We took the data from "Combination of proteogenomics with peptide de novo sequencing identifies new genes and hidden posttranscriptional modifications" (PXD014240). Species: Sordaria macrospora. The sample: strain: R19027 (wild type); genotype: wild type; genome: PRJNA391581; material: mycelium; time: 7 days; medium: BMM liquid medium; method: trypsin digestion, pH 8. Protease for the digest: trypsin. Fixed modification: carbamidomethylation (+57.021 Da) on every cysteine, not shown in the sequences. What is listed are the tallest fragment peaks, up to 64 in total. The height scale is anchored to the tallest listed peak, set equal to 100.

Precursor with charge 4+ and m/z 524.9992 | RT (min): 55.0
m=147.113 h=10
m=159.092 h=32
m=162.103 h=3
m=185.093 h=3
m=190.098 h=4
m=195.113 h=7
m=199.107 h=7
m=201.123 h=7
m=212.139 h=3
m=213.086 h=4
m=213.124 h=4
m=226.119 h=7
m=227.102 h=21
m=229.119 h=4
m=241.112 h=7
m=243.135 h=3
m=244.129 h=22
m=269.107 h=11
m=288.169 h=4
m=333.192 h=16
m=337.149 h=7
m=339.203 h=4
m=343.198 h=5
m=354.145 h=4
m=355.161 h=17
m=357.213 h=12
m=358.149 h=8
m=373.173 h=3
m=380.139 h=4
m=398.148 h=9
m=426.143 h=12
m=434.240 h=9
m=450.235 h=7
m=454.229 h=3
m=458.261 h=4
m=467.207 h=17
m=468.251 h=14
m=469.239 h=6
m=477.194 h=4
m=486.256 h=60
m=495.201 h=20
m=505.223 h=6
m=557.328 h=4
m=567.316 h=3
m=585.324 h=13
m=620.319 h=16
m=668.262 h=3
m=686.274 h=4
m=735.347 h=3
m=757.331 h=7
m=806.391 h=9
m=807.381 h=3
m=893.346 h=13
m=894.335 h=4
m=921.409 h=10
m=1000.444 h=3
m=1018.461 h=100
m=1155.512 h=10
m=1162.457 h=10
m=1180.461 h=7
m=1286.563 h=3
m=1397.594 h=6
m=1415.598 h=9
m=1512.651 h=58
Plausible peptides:
- KDIEVPEMHPDADWTWK 99%
Mods: none
Theoretical neutral mass: 2095.9673 Da
Error: +0.2 ppm
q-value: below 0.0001
Protein's organism: Sordaria macrospora
Observed mass: 2095.968 Da
Stretches of unproven order: K1-D2, D11-A12
Identified fragments:
- y(8), 1018.461
- b(4), 486.256
- y(12), 1512.651
- immonium W, 159.092
- b(2), 244.129
- b(2)-NH3, 227.102
- int. PEMH, 495.201
- y(2), 333.192
- y(4), 620.319
- b(5), 585.324
- b(3), 357.213
- int. MH, 269.107
- y(7), 921.409
- y(1), 147.113
- y(9), 1155.512
- int. EMH, 398.148
- y(3), 434.240
- y(11), 1415.598
- b(2)-H2O, 226.119
- int. DI-CO, 201.123
- int. MH-CO, 241.112
- y(11)-H2O, 1397.594
- int. PD, 213.086
- a(5), 557.328
- int. PDADWT, 686.274
- int. DI, 229.119
- b(3)-H2O, 339.203
- a(4), 458.261
- int. EMH-H2O, 380.139
- y(10), 1286.563
- y(5), 735.347
- int. PD-CO, 185.093
- b(5)-H2O, 567.316
- y(8)-H2O, 1000.444
- int. IE, 243.135